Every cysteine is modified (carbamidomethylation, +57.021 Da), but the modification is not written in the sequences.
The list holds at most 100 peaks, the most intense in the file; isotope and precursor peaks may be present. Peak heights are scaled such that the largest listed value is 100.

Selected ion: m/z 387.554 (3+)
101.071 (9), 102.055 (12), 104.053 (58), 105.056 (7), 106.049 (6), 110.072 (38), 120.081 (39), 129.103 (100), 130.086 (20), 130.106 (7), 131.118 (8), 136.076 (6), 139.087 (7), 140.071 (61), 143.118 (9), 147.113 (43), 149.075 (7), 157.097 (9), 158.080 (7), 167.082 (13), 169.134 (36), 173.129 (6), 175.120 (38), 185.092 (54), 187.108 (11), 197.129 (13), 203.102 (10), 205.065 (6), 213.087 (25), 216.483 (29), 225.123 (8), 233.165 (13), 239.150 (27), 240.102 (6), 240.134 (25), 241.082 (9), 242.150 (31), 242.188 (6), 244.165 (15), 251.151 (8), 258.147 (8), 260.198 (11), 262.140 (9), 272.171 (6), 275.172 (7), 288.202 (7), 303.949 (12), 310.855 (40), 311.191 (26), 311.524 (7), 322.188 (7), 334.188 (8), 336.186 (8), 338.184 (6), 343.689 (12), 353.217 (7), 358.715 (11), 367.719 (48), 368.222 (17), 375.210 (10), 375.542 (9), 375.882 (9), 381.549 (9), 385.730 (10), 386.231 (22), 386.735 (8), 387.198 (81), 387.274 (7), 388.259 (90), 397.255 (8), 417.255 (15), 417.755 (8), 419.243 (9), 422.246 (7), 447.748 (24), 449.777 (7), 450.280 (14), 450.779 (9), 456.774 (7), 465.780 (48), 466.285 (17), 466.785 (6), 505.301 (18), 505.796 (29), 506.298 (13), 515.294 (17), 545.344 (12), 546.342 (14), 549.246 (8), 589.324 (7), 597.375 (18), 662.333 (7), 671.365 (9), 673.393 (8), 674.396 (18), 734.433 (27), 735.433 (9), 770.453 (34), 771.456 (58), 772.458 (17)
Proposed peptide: ETPVHSLHLK, high
Mods: none
Molecular formula: C52H85N15O15
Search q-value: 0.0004
Source protein: Adipose-secreted signaling protein (Adissp, Q9D1K7)
Species: Mus musculus
Fragment annotation: a1 (102.055); imm H (110.072); y1-H2O (129.103); y1-NH3 (130.086); y1-H2O iso1 (130.106); y1 (147.113); a2 (203.102); b2-H2O (213.087); y2-H2O (242.188); y2 (260.198); y8^3 (310.855); y8^3 iso1 (311.191); y8^3 iso2 (311.524); PVH internal (334.188); HSL internal (338.184); y6-H2O^2 (358.715); y6^2 (367.719); y6^2 iso1 (368.222); parent-H2O^3 (381.549); y3 (397.255); y7^2 (417.255); y7^2 iso1 (417.755); y8-H2O^2 (456.774); y8^2 (465.780); y8^2 iso1 (466.285); y8^2 iso2 (466.785); y5 (597.375); PVHSLH internal (671.365); y6 (734.433); y6 iso1 (735.433)

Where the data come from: The sample was taken from Mus musculus. Conditions of this sample: genotype: wild type; health: healthy. Digested with trypsin. Measured on Q Exactive HF-X (HCD).